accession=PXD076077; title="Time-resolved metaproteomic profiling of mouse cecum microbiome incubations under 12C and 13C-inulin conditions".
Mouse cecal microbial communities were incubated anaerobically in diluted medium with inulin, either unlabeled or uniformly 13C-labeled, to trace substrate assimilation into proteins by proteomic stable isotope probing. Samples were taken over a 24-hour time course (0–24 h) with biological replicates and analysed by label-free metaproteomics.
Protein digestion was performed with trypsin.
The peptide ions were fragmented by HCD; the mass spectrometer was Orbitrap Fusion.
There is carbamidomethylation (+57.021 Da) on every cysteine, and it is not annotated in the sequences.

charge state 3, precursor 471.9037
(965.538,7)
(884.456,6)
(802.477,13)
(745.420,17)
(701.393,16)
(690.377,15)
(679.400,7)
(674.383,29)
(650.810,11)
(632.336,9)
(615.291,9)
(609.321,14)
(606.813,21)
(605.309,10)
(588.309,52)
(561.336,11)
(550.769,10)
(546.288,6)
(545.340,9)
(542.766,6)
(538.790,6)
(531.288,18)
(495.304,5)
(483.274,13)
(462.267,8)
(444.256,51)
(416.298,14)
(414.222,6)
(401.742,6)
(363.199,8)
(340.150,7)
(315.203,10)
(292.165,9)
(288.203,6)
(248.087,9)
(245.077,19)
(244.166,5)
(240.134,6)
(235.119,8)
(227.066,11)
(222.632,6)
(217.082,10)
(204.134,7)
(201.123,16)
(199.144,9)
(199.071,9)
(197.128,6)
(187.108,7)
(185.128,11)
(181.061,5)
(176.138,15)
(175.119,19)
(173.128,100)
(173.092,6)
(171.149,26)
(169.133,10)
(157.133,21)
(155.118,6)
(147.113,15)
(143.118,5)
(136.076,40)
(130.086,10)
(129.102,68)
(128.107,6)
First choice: LAESEGHEVVTSR - confident
Calculated monoisotopic mass: 1412.6896 Da
Share of listed intensity explained: 21%
Measured neutral mass: 1412.689 Da
Fragment annotation:
- y1, 175.119
- y3, 363.199
- y4, 462.267
- y5, 561.336
- y6, 690.377
- y7^2+, 414.222
- y8, 884.456
- y10^2+, 550.769
- y11^2+, 615.291
- y12^2+, 650.810
- b2, 185.128
- y4-18, 444.256
- y4-18^2+, 222.632
- a2, 157.133